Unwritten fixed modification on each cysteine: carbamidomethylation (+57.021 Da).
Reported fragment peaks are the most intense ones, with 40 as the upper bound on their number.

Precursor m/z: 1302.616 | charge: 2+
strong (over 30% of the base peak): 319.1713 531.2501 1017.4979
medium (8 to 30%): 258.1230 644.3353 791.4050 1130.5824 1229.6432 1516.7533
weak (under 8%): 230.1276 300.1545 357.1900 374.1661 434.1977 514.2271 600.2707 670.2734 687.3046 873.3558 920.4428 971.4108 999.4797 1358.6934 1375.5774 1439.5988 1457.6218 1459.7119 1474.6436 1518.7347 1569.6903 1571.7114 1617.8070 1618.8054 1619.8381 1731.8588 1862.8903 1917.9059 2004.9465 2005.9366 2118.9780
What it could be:
1. WAVENSGENTGTEVIPEFIPDGSR (0.99)
Mods: none
Calculated mass: 2603.2140 Da
Explained intensity: 96%
Bond coverage: 18 of 23
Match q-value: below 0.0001
From protein: Uncharacterized protein (PTTT1_LOCUS16749, A0A8J9STN8)
Position in protein: 19-42
Organism: Phaeodactylum tricornutum
Matched peaks:
y3 319.17
y4 434.20
y5 531.25
y6 644.34
y7 791.41
y8 920.44
y9 1017.50
y10 1130.58
y11 1229.64
y12 1358.69
y14 1516.75
y15 1617.81
y16 1731.86
y18 1917.91
y19 2004.95
y20 2118.98
b2 258.12
b3 357.19
b5 600.27
b6 687.30
b13 1375.58
b14 1474.64
y5-NH3 514.23
y9-H2O 999.48
b6-NH3 670.27
b14-NH3 1457.62
b15-H2O 1569.69
a2 230.13
int. AVE 300.15
int. NTGT 374.17
y15+i 1618.81
y19+i 2005.94

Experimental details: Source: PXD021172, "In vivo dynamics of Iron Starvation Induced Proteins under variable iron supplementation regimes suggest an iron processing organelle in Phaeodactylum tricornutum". The sample was obtained from Phaeodactylum tricornutum. Sample details: material: cells. Digestion of the proteins employed trypsin. The peptides were measured on Q Exactive Plus.